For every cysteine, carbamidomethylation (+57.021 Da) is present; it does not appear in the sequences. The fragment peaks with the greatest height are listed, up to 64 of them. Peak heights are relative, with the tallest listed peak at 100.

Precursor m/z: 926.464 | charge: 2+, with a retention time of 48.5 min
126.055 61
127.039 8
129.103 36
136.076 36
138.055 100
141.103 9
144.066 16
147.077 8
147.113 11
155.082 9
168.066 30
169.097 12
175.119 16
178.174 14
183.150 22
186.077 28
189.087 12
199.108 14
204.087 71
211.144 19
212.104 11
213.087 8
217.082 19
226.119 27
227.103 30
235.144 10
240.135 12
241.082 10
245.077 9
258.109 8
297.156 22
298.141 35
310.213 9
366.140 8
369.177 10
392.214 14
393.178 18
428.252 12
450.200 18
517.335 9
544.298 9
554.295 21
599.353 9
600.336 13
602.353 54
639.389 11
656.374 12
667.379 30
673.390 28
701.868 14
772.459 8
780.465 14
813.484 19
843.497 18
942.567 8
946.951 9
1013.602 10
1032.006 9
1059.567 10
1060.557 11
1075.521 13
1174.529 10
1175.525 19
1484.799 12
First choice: SSNCTSTTAVAVAPLSASK [probable]
Modifications: only the fixed ones
Chemical formula: C75H130N22O30S
Theoretical neutral mass: 1850.9044 Da
Matched intensity: 17%
Backbone bonds with an ion: 8 of 18
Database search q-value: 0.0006
Observed mass: 1850.913 Da
Stretches of unproven order: S1-T8, P14-L15, S16-S18
Labelled peaks:
129.103  y1-18
147.077  a2
147.113  y1
392.214  y4
599.353  y13-18^2
602.353  y6
673.390  y7
772.459  y8
843.497  y9
942.567  y10
1013.602  y11

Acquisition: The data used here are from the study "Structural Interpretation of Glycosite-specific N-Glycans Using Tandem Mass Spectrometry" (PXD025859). For digestion, trypsin was used. Instrument = Orbitrap Fusion Lumos; fragmentation = HCD.